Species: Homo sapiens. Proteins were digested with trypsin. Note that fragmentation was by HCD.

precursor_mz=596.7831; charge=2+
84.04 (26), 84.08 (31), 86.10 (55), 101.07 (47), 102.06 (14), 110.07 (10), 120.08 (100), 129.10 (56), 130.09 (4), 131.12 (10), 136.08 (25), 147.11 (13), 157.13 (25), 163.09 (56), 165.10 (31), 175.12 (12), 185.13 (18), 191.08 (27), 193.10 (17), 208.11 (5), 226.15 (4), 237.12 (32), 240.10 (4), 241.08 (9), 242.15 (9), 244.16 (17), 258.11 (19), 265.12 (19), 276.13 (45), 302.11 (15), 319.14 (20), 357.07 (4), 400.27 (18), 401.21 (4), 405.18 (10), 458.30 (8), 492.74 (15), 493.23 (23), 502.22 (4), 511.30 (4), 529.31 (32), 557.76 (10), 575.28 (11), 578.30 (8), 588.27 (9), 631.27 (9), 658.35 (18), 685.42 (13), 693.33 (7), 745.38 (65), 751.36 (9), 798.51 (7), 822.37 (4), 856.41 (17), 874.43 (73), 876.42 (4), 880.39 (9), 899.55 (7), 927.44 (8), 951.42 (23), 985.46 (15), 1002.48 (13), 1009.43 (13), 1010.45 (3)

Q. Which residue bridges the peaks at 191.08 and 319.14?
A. A residue mass of 128.06, that of glutamine (Q), matches the observed gap of 128.06.

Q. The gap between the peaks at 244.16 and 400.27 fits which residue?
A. Here the gap is 156.11, a match for arginine (R) with its residue mass of 156.10.

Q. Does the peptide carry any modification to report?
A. Modified: yes (carbamylation on the N-terminus).

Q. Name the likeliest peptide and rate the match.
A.
- (+43.01)-FQESEERPK [99%]

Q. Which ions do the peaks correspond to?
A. 84.04 -> Imm-E-H2O, 84.08 -> Imm-K-NH3, 101.07 -> Imm-Q, 102.06 -> Imm-E, 120.08 -> Imm-F, 129.10 -> y1-H2O, 130.09 -> y1-NH3, 147.11 -> y1, 163.09 -> a1, 191.08 -> b1, 226.15 -> y2-H2O, 240.10 -> QE-H2O internal, 244.16 -> y2, 258.11 -> QE internal, 302.11 -> b2-NH3, 319.14 -> b2, 400.27 -> y3, 492.74 -> y8-H2O++, 493.23 -> y8-NH3++, 502.22 -> SEER internal, 511.30 -> y4-H2O, 529.31 -> y4, 588.27 -> p-NH3++, 658.35 -> y5, 745.38 -> y6, 856.41 -> y7-H2O, 874.43 -> y7, 985.46 -> y8-NH3, 1002.48 -> y8

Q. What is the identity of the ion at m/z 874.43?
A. Assignment for m/z 874.43: y7, i.e. the last 7 residues (ESEERPK), charge 1+.

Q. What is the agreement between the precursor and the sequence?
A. Theoretical m/z = 596.7833, thus error = -0.3 ppm.

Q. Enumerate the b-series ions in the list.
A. b1 and b2.